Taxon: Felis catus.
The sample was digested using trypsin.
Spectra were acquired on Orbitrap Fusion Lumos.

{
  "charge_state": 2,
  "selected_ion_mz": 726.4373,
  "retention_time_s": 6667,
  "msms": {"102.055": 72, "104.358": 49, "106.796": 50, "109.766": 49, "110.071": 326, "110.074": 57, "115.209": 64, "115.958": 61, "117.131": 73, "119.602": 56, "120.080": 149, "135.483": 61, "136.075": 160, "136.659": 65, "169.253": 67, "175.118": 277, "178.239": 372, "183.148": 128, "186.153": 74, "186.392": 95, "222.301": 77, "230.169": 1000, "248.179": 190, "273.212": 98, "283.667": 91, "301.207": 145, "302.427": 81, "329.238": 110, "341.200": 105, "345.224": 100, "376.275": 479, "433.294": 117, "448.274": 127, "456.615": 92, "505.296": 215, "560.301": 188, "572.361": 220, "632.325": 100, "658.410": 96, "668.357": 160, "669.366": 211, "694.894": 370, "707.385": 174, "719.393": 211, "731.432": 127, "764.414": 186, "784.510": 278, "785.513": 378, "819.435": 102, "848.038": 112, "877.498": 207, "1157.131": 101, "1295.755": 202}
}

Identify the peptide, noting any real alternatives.
[+229.1629]-AFGYPPLTK[+229.1629]
P(correct): 0.98
Other possibilities: n/a

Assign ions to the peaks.
y(1) 376.275
y(5) 784.510
b(1) 301.207
b(2) 448.274
b(3) 505.296
b(4) 668.357
a(1) 273.212
imm. F 120.080
imm. Y 136.075
whole tag 230.169